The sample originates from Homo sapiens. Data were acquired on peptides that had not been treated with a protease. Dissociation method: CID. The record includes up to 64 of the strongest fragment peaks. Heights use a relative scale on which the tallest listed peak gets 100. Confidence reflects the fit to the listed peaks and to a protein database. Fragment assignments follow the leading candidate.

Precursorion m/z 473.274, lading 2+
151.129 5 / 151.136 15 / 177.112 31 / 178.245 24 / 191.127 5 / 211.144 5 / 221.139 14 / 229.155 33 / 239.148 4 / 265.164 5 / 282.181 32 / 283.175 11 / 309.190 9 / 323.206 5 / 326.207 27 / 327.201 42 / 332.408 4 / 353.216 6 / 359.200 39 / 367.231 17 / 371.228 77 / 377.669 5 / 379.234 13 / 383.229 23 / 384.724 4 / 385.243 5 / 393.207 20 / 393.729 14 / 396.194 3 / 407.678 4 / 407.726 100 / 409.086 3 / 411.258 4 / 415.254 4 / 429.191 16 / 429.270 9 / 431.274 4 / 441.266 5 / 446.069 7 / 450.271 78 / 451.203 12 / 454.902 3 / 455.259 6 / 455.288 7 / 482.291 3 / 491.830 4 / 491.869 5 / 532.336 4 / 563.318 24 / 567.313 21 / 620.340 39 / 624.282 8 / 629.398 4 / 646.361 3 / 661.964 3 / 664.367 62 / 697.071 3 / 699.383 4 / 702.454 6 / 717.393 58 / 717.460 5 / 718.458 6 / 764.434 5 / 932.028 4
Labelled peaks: {"b2": 211.144, "y2": 229.155, "b3": 282.181, "y3": 326.207, "b4": 379.234, "y4": 383.229, "b6": 563.318, "y6": 567.313, "b7": 620.340, "y7-H2O": 646.361, "y7": 664.367, "b8-H2O": 699.383, "b8": 717.393}
Best candidate: LPAPPSGPPI
Posterior probability: 98%
Not ruled out: n/a
Monoisotopic mass: 944.5331 Da | Share of listed intensity explained: 33% | Bond coverage: 6 of 9 | Protein match: Protein PRRC1 (PRRC1, Q96M27) | Position in protein: 121-130 | Taxon: Homo sapiens | Stretches of unproven order: L1-P2, P5-S6, P9-I10